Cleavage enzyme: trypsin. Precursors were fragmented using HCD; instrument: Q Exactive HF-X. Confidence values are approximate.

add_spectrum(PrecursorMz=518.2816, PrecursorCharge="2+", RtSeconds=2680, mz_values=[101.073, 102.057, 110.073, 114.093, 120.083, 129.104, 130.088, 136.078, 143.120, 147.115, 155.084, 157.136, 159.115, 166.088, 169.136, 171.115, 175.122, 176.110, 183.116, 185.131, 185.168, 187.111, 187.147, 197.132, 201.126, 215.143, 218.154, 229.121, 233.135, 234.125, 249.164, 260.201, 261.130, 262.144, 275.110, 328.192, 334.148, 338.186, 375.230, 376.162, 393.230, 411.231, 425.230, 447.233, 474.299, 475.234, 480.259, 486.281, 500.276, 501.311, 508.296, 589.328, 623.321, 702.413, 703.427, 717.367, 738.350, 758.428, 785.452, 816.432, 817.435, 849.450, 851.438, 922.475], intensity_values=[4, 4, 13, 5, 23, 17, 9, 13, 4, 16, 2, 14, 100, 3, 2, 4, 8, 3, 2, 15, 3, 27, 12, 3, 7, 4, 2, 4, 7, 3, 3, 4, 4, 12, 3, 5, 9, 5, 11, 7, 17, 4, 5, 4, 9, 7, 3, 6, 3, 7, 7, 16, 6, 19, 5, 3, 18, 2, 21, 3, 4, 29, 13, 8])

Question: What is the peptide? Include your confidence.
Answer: SVM[+15.9949]IDVLDK
Conf.: 99%

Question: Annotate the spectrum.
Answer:
- 129.104: y1-H2O
- 130.088: y1-NH3
- 147.115: y1
- 159.115: a2
- 187.111: b2
- 201.126: ID-CO internal
- 229.121: ID internal
- 233.135: M[+15.9949]I-CO internal
- 261.130: M[+15.9949]I internal
- 262.144: y2
- 328.192: IDV internal
- 334.148: b3
- 375.230: y3
- 376.162: M[+15.9949]ID internal
- 393.230: y7-CH4SO²⁺
- 425.230: y7²⁺
- 447.233: b4
- 474.299: y4
- 486.281: parent-CH4SO²⁺
- 589.328: y5
- 702.413: y6
- 785.452: y7-CH4SO
- 849.450: y7

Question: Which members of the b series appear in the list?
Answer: b2, b3 and b4.

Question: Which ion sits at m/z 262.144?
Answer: m/z 262.144 corresponds to y2, i.e. the last 2 residues (DK), charge 1+.

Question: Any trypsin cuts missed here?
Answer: None were missed.

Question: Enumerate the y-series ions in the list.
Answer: y1, y2, y3, y4, y5, y6 and y7.